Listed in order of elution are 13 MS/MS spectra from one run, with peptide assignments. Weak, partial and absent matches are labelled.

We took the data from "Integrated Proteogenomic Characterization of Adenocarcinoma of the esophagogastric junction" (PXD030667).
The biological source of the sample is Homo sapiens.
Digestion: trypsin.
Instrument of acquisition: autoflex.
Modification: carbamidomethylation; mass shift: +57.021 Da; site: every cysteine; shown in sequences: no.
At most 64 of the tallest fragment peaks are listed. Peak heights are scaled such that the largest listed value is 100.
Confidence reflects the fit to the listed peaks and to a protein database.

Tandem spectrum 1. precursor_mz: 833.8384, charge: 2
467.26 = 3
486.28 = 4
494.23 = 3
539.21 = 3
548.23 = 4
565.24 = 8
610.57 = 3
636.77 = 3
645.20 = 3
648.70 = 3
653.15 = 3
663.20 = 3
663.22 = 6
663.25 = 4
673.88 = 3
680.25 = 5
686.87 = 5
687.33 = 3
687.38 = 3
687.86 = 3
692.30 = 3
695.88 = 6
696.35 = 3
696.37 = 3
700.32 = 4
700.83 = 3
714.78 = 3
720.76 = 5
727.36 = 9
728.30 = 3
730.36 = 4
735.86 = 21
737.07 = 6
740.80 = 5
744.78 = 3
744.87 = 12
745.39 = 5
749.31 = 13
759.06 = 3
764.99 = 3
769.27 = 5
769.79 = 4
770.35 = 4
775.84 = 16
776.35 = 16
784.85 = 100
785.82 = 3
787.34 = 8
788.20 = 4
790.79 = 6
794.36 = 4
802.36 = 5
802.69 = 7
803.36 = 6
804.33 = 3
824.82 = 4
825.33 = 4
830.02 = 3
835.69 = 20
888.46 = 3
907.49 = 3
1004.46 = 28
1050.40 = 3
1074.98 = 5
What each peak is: -
Hits: unknown

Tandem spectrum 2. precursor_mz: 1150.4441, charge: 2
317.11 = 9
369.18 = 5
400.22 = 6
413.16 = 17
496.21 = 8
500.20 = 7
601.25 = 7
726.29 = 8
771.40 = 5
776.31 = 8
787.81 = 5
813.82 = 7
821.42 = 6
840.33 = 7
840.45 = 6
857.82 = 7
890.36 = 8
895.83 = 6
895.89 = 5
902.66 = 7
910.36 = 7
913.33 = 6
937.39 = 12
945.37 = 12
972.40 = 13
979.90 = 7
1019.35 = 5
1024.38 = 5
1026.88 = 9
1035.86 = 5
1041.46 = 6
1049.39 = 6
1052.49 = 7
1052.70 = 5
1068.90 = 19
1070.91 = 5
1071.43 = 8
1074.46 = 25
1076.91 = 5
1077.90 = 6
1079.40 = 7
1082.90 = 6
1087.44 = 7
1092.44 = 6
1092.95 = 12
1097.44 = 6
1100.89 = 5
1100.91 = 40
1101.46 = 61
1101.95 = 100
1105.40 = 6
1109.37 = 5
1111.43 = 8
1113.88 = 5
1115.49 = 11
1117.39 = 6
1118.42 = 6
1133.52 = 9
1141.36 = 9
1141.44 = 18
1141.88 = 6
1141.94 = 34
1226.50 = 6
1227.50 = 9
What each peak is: 413.16 is b4 | 496.21 is y4-NH3 | 726.29 is b7 | 787.81 is y12^2+ | 895.83 is y14^2+ | 972.40 is b9-H3PO4 | 1101.46 is parent-H3PO4^2+ | 1115.49 is y9 | 1141.44 is parent-H2O^2+ | 1141.94 is parent-NH3^2+
Hits:
- PGEEPSEYT(ph)DEEDTKDHNK, very low, 35%

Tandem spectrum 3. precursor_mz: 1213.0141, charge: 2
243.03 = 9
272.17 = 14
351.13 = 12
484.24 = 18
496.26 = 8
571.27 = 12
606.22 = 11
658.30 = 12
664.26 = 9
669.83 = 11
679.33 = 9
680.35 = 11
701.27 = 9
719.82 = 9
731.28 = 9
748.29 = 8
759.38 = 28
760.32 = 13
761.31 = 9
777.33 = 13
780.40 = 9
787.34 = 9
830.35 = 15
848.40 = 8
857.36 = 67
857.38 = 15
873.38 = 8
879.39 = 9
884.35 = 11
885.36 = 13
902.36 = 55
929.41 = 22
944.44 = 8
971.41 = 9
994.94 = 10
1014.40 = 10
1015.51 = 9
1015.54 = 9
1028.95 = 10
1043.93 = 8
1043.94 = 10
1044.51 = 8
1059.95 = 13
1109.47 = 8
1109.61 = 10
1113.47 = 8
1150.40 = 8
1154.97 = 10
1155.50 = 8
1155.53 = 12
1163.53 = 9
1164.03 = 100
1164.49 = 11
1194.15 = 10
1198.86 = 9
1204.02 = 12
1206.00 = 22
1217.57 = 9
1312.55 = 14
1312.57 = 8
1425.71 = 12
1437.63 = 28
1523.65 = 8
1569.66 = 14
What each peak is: 272.17 is y2 | 484.24 is b5 | 571.27 is b6 | 658.30 is b7 | 669.83 is y13-H3PO4^2+ | 759.38 is y7-H3PO4 | 760.32 is y6 | 787.34 is b8 | 857.36 is y7 | 884.35 is b9-H2O | 902.36 is b9 | 971.41 is y18^2+ | 1015.51 is y10-H3PO4 | 1113.47 is y10 | 1155.50 is y22-H2O^2+ | 1164.03 is parent-H3PO4^2+ | 1164.49 is y22^2+ | 1204.02 is parent-H2O^2+ | 1312.55 is b13 | 1425.71 is y14-H3PO4 | 1523.65 is y14
Hits:
- PLEGSSSEDSPPEGQAPPSHS(ph)PR, low, 50%
- PLEGSSSEDSPPEGQAPPS(ph)HSPR, low, 45%
The fragments leave the site open.

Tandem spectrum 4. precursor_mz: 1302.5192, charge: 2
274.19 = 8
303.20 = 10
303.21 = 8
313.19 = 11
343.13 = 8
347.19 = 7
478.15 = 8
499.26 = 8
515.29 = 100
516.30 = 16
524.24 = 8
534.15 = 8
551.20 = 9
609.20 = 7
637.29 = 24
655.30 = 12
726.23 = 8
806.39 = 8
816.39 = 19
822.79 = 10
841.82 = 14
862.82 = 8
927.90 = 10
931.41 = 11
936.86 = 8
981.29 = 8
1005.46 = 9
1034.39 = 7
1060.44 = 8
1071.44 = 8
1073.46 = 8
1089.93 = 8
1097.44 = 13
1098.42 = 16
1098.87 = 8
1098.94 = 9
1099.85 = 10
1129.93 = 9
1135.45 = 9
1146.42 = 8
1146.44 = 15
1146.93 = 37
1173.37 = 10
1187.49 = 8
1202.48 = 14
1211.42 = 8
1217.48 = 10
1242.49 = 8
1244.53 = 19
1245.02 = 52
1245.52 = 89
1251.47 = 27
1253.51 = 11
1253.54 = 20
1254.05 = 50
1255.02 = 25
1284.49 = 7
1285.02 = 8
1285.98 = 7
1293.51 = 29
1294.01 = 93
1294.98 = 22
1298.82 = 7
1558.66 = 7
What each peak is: 303.21 is y2 | 313.19 is b3 | 515.29 is y4 | 637.29 is b6-NH3 | 806.39 is b8-H2O | 816.39 is y7 | 841.82 is y15-H3PO4^2+ | 931.41 is y8 | 1060.44 is y9 | 1097.44 is y20-H3PO4^2+ | 1146.44 is y20^2+ | 1253.54 is parent-H3PO4^2+ | 1254.05 is parent-H3PO4^2+ isotope | 1293.51 is parent-H2O^2+ | 1294.01 is parent-NH3^2+
Hits:
- QAIPEDAVHEDS(ph)GDEDGEDPDKR, high, 90%

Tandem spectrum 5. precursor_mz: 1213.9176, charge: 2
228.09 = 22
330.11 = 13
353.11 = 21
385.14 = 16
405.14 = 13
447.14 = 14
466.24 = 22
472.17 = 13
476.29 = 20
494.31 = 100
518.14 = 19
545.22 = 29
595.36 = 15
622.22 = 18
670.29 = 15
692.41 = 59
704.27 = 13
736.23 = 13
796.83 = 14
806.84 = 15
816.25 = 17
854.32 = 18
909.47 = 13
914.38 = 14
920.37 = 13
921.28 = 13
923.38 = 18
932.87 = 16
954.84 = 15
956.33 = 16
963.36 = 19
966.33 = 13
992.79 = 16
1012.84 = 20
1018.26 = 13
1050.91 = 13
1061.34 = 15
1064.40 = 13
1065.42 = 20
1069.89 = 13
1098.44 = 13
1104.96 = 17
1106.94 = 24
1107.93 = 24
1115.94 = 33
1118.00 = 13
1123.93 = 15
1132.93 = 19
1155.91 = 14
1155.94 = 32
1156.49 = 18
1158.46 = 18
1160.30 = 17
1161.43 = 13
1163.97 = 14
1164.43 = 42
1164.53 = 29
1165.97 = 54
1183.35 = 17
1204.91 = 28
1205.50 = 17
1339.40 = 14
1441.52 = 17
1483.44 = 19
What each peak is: 385.14 is b4-H2O | 472.17 is b5-H2O | 476.29 is y4-H2O | 494.31 is y4 | 595.36 is y5 | 692.41 is y6 | 736.23 is b7 | 796.83 is y14-H3PO4^2+ | 854.32 is y15-H3PO4^2+ | 963.36 is y17-H3PO4^2+ | 1018.26 is b9 | 1164.43 is parent-H3PO4^2+ | 1204.91 is parent-NH3^2+
Hits:
- ESDASMDS(ph)DASM(ox)DS(ph)EPTPHLK isolated at M+1, very low, 25%
- ESDASMDSDAS(ph)M(ox)DS(ph)EPTPHLK isolated at M+1, very low, 20%
- ESDASMDS(ph)DAS(ph)M(ox)DSEPTPHLK isolated at M+1, very low, 15%
- ES(ph)DASMDSDASM(ox)DS(ph)EPTPHLK isolated at M+1, very low, 5%
The fragments leave the site open.

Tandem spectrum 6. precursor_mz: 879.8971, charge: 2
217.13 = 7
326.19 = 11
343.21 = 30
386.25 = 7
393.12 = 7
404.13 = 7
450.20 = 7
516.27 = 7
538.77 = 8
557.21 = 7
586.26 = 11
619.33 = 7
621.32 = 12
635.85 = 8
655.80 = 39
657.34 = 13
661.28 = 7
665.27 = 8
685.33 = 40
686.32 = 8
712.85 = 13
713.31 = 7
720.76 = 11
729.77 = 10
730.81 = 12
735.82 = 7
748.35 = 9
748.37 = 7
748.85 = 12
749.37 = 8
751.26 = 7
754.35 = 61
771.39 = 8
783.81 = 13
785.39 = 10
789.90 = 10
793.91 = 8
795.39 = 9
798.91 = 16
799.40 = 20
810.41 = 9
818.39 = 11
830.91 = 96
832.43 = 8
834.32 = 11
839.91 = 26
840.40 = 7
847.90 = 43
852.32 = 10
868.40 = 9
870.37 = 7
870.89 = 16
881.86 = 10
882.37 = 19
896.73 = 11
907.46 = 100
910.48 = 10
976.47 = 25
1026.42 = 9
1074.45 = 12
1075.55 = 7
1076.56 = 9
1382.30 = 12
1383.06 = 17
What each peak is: 326.19 is y3-NH3 | 343.21 is y3 | 586.26 is b5 | 655.80 is y12^2+ | 657.34 is a6 | 685.33 is b6 | 754.35 is b7-H3PO4 | 810.41 is y8 | 830.91 is parent-H3PO4^2+ | 834.32 is b7-H2O | 847.90 is parent-CH4SO^2+ | 852.32 is b7 | 870.89 is parent-H2O^2+ | 907.46 is y9 | 976.47 is y10-H3PO4 | 1074.45 is y10 | 1075.55 is y11-H3PO4 | 1076.56 is y11-H3PO4 isotope
Hits:
- M(ox)STLHVS(ph)PPPSADPAR, high, 85%

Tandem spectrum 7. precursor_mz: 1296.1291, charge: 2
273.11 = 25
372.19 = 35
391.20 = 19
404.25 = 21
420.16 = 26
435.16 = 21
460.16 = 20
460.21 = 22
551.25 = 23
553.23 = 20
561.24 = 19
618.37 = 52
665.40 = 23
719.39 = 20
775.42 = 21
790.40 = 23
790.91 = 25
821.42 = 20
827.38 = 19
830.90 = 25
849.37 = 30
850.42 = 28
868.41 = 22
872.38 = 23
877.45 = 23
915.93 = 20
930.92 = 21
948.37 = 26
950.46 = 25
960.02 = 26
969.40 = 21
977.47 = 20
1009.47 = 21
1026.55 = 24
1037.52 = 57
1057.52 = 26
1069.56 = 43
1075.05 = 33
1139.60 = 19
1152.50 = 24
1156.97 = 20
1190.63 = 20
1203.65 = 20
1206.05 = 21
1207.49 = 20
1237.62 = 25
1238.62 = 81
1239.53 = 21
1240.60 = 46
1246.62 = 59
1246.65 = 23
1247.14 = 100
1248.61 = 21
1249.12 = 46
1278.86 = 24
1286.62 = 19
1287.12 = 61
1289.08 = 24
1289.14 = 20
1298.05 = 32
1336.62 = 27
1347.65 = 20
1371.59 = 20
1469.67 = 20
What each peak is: -
Hits: no peptide assigned

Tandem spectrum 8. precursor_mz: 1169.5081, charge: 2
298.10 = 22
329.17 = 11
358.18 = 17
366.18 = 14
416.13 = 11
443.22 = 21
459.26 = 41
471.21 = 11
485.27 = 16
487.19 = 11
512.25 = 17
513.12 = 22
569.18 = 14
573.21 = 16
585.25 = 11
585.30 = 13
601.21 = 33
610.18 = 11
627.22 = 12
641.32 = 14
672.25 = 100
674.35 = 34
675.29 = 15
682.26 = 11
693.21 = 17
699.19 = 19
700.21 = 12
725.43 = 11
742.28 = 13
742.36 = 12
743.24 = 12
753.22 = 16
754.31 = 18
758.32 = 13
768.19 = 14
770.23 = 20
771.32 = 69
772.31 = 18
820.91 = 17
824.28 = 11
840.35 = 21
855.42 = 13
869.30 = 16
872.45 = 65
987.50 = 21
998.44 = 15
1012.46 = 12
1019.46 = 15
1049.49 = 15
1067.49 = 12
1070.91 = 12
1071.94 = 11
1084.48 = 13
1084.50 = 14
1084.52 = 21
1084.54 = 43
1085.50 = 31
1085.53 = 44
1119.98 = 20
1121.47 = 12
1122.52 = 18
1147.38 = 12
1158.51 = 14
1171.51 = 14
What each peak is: 459.26 is y5 | 513.12 is b4 | 601.21 is b6-H3PO4 | 672.25 is b7-H3PO4 | 674.35 is y7 | 699.19 is b6 | 770.23 is b7 | 771.32 is b8-H3PO4 | 855.42 is y9-NH3 | 869.30 is b8 | 872.45 is y9 | 1067.49 is y11-NH3 | 1084.52 is y11
Hits:
- S(ph)DTEADAVSGQLPDPTTNPSAGK, high, 85%
- SDT(ph)EADAVSGQLPDPTTNPSAGK, very low, 5%
The fragments leave the site open.

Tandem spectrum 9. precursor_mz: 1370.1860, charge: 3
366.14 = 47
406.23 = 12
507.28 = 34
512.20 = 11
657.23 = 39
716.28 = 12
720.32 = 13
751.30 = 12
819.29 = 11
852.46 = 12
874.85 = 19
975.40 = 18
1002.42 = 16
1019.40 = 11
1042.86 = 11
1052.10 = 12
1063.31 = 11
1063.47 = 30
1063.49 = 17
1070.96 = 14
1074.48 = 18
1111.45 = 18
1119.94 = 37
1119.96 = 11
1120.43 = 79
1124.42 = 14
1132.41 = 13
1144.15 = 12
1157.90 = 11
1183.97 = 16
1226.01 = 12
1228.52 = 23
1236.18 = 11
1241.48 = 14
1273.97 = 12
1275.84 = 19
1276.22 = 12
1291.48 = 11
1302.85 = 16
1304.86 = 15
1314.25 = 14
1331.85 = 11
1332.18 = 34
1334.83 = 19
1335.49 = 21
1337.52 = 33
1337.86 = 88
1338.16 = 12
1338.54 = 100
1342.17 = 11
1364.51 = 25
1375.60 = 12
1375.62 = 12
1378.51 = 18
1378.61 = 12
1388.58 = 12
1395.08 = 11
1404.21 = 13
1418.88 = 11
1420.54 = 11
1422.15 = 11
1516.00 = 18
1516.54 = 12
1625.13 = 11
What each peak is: 406.23 is y4 | 507.28 is y5 | 874.85 is y16^2+ | 1070.96 is y20-H3PO4^2+ | 1111.45 is y20-NH3^2+ | 1119.94 is y20^2+ | 1120.43 is y20^2+ isotope | 1183.97 is y21^2+ | 1241.48 is y22^2+ | 1273.97 is b21^2+ | 1337.52 is parent-H3PO4^3+ | 1337.86 is parent-H3PO4^3+ isotope | 1364.51 is parent-NH3^3+
Hits:
- T(ph)INNQHS(ph)VESQDNDQPDYDSVASDEDT(ph)DLETTASK, very low, 10%
- T(ph)INNQHS(ph)VESQDNDQPDYDSVAS(ph)DEDTDLETTASK, very low, 10%
- T(ph)INNQHSVES(ph)QDNDQPDYDSVASDEDT(ph)DLETTASK, very low, 10%
- T(ph)INNQHSVES(ph)QDNDQPDYDSVAS(ph)DEDTDLETTASK, very low, 5%
The fragments leave the site open.

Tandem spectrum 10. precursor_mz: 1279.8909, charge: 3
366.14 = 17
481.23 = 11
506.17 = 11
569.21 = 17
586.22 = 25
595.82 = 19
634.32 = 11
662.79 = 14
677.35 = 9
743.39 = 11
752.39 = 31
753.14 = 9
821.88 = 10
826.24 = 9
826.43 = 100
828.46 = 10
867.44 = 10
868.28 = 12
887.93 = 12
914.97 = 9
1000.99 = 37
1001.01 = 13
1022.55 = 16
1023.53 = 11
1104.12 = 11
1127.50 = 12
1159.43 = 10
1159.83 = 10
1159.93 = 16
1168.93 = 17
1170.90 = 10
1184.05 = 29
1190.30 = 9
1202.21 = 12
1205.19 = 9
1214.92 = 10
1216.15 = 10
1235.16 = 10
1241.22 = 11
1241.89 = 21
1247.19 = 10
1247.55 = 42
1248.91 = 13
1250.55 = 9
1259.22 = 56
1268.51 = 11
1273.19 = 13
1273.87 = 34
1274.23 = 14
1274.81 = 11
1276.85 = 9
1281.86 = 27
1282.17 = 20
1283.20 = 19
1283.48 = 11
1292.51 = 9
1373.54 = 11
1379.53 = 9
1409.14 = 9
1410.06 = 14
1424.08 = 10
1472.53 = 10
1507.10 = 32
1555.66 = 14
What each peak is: -
Hits: unknown

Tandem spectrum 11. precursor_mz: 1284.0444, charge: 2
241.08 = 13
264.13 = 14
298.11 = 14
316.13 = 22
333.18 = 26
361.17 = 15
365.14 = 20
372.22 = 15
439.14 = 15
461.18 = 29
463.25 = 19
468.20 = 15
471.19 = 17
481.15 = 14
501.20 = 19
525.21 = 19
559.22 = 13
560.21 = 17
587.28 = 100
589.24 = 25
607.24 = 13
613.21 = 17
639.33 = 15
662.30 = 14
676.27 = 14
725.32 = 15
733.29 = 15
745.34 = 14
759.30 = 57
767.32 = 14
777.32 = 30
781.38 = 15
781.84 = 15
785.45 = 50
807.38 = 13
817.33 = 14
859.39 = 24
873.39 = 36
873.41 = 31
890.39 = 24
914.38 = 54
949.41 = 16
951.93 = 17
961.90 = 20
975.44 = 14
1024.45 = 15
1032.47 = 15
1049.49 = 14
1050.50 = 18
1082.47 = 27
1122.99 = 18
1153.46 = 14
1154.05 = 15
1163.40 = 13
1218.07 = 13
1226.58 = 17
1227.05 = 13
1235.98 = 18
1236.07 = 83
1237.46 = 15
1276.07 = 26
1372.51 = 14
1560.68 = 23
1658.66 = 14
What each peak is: 298.11 is b2-H2O | 316.13 is b2 | 461.18 is b3-H2O | 587.28 is y5 | 589.24 is b4-H2O | 607.24 is b4 | 676.27 is b5-H2O | 777.32 is b6-H2O | 817.33 is y7 | 890.39 is b7-H2O | 914.38 is y8 | 1082.47 is y10 | 1560.68 is y15-H3PO4 | 1658.66 is y15
Hits:
- EWYQSTIPQSPS(ph)PAPDDPEEGR isolated at M+1, low, 45%
- EWYQSTIPQS(ph)PSPAPDDPEEGR isolated at M+1, low, 45%
The fragments leave the site open.

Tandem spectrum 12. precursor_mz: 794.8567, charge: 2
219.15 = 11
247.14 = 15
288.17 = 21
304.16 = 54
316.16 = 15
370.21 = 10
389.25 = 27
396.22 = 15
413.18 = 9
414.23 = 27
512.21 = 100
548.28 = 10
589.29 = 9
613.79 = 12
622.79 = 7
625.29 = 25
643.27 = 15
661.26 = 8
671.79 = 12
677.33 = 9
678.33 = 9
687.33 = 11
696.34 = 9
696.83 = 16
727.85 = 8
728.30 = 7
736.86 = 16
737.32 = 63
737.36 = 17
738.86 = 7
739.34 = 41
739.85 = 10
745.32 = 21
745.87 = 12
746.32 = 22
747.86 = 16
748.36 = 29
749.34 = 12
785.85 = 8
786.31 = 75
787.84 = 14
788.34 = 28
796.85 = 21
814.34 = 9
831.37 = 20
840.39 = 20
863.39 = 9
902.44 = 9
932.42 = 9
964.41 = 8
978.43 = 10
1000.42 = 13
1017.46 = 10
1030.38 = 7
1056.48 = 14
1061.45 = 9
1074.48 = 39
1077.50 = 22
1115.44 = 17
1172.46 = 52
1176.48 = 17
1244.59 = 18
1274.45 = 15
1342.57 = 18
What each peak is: 219.15 is a2 | 247.14 is b2 | 304.16 is b3 | 414.23 is y4-H3PO4 | 512.21 is y4 | 589.29 is b6 | 622.79 is y12-H3PO4^2+ | 625.29 is y5 | 643.27 is y11^2+ | 671.79 is y12^2+ | 696.34 is y13-H3PO4^2+ | 739.34 is y6 | 745.32 is y13^2+ | 745.87 is parent-H3PO4^2+ | 785.85 is parent-H2O^2+ | 840.39 is y7 | 902.44 is y8-H3PO4 | 964.41 is b9 | 1000.42 is y8 | 1017.46 is y9-H3PO4 | 1074.48 is y10-H3PO4 | 1077.50 is b10 | 1115.44 is y9 | 1172.46 is y10 | 1244.59 is y12-H3PO4 | 1342.57 is y12
Hits:
- VFGIGDCTNLPTS(ph)K, moderate, 75%
- VFGIGDCTNLPT(ph)SK, very low, 20%
The fragments leave the site open.

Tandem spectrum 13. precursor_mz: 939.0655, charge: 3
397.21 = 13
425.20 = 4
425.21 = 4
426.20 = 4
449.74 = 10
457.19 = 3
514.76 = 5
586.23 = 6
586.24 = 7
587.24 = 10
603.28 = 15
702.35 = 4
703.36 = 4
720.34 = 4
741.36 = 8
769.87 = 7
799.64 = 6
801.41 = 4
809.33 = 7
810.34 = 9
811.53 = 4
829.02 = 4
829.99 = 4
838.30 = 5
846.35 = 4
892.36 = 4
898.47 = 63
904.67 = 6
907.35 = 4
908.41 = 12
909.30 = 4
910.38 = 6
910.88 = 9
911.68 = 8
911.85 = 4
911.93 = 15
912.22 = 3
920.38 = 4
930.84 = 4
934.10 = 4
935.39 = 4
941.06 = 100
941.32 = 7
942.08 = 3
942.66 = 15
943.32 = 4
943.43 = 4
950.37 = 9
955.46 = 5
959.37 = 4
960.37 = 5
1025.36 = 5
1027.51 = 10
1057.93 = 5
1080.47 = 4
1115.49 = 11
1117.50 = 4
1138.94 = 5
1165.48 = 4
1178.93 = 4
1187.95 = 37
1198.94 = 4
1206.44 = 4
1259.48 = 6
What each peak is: 449.74 is y8^2+ | 457.19 is b4 | 586.23 is b5 | 603.28 is y5 | 702.35 is y6 | 741.36 is y13^2+ | 769.87 is y14^2+ | 801.41 is y7 | 809.33 is b8-H3PO4 | 898.47 is y8 | 1027.51 is y9 | 1115.49 is y20^2+
Hits:
- PTEEEPGS(ph)PWSGPDELEPVVQDGQR, moderate, 80%
- PTEEEPGSPWS(ph)GPDELEPVVQDGQR, very low, 10%
The fragments leave the site open.